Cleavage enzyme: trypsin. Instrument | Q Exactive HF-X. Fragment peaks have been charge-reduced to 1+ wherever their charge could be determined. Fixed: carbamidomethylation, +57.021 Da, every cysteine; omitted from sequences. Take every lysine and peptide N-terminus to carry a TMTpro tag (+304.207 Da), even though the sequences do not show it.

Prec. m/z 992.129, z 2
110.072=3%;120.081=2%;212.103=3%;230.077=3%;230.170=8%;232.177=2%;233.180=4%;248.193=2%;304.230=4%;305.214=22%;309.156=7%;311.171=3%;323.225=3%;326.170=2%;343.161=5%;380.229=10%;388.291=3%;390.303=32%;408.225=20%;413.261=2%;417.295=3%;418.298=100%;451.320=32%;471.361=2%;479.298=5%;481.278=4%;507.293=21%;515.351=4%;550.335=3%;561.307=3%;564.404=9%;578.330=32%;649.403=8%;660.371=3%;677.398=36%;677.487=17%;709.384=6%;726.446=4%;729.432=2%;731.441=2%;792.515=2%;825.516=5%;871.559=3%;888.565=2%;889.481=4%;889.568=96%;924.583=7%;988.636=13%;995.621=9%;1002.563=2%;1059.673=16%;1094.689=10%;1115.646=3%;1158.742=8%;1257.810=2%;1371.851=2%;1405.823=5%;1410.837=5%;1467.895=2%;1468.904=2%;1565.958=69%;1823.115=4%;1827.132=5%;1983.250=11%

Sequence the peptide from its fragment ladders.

For precursor m/z 992.129 and charge 2+: neutral mass 1982.243 Da.

y ladder, starting at 19.018 for water plus a proton, read from the C-terminus:
y1 451.320: +432.302 = K(+304.21)
y2 564.404: +113.084 = L/I
y3 677.487: +113.083 = L/I
y4 792.515: +115.028 = D
y5 889.568: +97.053 = P
y6 988.636: +99.068 = V
y7 1059.673: +71.037 = A
y8 1158.742: +99.069 = V
y9 1257.810: +99.068 = V
y10 1371.851: +114.041 = N
y11 1468.904: +97.053 = P
y12 1565.958: +97.054 = P
Remaining mass between the last y ion and MH+: 417.29 = L/I with the terminal +304.21

Reading the b ions from the N-terminus, with a proton (1.007) as the start:
b1 418.298: +417.291 = L/I with the terminal +304.21
b2 515.351: +97.053 = P
b4 726.446: +211.095 = tentatively N + P, order unknown
b5 825.516: +99.070 = V
b6 924.583: +99.067 = V
b7 995.621: +71.038 = A
b8 1094.689: +99.068 = V

The matching peptide is LPPNVVAVPDLLK; 1982.243 Da is its calculated mass. Caveat: nothing in these steps tells L from I.

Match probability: 99%
Assignments:
ion	m/z
internal PN	212.103
cleaved tag	305.214
internal PPN	309.156
internal PNV	311.171
internal PDL	326.170
a1	390.303
internal PPNV	408.225
b1	418.298
y1	451.320
internal PNVVA	481.278
internal PPNVV	507.293
b2	515.351
y2	564.404
internal PPNVVA	578.330
y3	677.487
b4	726.446
y4	792.515
b5	825.516
y5-H2O	871.559
y5	889.568
b6	924.583
y6	988.636
b7	995.621
y7	1059.673
b8	1094.689
y8	1158.742
y9	1257.810
y10	1371.851
y11	1468.904
y12	1565.958
prec	1983.250